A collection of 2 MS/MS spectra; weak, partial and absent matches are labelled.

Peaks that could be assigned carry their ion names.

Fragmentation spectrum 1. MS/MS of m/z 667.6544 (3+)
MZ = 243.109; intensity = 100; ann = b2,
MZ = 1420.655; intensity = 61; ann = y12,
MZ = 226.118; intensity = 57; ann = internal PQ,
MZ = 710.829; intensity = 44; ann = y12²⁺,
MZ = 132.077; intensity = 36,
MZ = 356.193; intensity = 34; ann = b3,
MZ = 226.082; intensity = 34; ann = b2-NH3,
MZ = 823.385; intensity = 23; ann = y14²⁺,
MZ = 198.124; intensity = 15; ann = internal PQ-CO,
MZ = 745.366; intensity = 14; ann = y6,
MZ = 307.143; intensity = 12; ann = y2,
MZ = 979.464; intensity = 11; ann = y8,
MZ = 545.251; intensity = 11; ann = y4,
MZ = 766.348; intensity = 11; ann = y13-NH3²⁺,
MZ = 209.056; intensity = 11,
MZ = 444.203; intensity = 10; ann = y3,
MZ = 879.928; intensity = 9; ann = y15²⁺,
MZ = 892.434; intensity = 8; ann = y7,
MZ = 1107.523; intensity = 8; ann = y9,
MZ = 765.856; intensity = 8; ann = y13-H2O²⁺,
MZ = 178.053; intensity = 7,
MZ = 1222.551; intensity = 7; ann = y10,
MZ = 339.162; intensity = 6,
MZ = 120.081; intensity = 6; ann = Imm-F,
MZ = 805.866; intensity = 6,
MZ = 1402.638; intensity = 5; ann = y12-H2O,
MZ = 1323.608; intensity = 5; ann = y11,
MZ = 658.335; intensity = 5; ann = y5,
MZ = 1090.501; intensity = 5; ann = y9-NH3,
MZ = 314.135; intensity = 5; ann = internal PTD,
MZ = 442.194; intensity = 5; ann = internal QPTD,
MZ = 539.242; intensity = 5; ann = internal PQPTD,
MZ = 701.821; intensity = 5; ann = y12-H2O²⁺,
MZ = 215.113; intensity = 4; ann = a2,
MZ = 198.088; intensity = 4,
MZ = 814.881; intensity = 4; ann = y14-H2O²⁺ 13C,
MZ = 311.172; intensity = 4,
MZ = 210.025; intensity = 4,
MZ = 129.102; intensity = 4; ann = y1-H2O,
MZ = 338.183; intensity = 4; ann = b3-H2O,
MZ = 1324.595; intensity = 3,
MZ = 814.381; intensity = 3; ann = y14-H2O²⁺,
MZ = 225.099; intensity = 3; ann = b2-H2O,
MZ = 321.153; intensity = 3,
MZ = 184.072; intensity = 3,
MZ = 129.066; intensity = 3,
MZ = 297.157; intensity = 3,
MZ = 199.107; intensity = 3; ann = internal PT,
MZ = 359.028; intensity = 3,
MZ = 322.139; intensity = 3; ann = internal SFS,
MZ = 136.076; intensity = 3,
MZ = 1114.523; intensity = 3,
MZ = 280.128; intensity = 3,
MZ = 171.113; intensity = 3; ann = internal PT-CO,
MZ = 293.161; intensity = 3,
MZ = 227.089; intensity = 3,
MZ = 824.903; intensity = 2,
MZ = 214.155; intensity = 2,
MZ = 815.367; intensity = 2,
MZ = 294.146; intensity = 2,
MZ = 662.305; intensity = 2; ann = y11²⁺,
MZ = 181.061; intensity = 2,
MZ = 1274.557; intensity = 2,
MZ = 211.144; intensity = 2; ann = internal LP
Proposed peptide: NQLPQPTDQSFSLTHC(cam)K
Confidence: moderate, 75%
Other contenders: other (very low, 25%)

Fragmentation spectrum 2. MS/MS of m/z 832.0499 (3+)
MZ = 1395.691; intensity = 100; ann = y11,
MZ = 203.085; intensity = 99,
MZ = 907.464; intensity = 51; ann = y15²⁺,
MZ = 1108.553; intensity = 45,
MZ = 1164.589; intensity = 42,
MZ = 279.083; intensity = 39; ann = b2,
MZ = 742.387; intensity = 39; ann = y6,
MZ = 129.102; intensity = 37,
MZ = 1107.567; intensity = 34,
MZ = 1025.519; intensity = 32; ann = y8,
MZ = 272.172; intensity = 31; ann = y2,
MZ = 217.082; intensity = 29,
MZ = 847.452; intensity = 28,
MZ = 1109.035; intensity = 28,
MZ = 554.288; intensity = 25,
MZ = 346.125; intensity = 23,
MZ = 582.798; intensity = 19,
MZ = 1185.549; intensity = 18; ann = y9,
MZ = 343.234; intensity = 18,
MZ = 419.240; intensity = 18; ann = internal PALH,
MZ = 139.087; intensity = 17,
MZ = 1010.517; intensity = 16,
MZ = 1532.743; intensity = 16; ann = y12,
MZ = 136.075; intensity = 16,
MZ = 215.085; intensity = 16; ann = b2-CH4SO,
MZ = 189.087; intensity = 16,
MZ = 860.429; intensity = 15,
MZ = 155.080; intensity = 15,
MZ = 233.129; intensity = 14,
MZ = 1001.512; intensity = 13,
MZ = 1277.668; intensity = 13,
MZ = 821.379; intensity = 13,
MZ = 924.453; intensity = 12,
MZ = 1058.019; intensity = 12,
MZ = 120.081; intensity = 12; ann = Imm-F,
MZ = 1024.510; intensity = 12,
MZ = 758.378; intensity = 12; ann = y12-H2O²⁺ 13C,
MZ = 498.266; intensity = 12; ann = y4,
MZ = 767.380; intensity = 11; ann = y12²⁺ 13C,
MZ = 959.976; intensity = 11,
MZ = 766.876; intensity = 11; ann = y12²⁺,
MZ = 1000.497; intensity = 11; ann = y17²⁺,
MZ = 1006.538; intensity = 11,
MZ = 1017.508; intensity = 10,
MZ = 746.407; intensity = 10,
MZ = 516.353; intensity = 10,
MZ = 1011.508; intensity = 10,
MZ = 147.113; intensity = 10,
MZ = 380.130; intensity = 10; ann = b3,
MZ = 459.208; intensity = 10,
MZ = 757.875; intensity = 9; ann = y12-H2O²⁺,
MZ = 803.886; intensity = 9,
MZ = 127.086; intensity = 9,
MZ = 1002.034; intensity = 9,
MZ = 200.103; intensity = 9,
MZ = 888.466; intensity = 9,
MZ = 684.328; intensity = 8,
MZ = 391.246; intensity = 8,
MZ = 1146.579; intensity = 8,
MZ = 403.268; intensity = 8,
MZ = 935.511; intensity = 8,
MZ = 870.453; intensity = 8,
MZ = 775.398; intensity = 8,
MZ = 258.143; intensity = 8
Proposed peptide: MM(ox)TDADPALHPIC(cam)PWPFPEPR
Confidence: moderate, 70%
Other contenders: M(ox)MTDADPALHPIC(cam)PWPFPEPR (very low, 30%)

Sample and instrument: The sample is from Dicentrarchus labrax. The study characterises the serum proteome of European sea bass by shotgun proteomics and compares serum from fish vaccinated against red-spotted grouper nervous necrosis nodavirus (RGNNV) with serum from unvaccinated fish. Experimental condition: material: blood serum. The digestion used trypsin. Recorded on Orbitrap Exploris 480.